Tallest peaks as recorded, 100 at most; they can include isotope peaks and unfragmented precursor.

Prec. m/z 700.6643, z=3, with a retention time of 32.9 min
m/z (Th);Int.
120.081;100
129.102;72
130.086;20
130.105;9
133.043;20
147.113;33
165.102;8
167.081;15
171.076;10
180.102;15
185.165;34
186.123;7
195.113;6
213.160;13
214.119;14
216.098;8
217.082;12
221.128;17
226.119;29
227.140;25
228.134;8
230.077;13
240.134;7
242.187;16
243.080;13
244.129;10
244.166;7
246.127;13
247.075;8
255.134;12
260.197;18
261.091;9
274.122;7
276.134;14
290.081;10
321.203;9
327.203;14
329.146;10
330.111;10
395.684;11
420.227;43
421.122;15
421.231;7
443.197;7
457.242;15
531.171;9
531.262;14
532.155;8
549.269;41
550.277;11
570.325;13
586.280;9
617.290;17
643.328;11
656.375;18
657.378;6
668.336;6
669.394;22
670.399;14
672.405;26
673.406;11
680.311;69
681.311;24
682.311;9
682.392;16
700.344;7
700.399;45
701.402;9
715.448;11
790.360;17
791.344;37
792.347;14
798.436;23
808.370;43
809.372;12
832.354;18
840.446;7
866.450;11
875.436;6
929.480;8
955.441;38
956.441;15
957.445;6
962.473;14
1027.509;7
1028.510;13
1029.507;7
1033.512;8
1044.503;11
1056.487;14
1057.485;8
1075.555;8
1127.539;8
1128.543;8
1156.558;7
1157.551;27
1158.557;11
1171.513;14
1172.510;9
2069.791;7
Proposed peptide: VLKDNVEMDTFQMEC(cam)LK 99%
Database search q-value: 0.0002 | Neutral mass: 2098.971 Da
Marked peaks: imm. F at 120.081, y1-H2O at 129.102, y1-NH3 at 130.086, y1-H2O iso1 at 130.105, imm. C(cam) at 133.043, y1 at 147.113, a2 at 185.165, internal NV-CO at 186.123, b2 at 213.160, internal NV at 214.119, internal DT at 217.082, internal DN at 230.077, y2-H2O at 242.187, internal EM-H2O at 243.080, internal KD at 244.129, internal C(cam)L-CO at 246.127, internal MD at 247.075, y2 at 260.197, internal EM at 261.091, internal C(cam)L at 274.122, internal FQ at 276.134, internal EC(cam) at 290.081, internal DNV at 329.146, y6-H2O++ at 395.684, y3 at 420.227, internal MEC(cam) at 421.122, y3 iso1 at 421.231, internal KDNV at 457.242, y4-H2O at 531.262, y4 at 549.269, y4 iso1 at 550.277, b5 at 570.325, b6 at 669.394, b6 iso1 at 670.399, y5 at 680.311, y5 iso1 at 681.311, y5 iso2 at 682.311, y6-H2O at 790.360, y6-NH3 at 791.344, y6-NH3 iso1 at 792.347, b7 at 798.436, y6 at 808.370, y6 iso1 at 809.372, b8 at 929.480, y7 at 955.441, y7 iso1 at 956.441, y7 iso2 at 957.445, b9 at 1044.503, y8 at 1056.487, y8 iso1 at 1057.485, b10-H2O at 1127.539, b10-H2O iso1 at 1128.543, y9 at 1171.513, y9 iso1 at 1172.510

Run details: Digestion was done with trypsin. Source instrument: Q Exactive.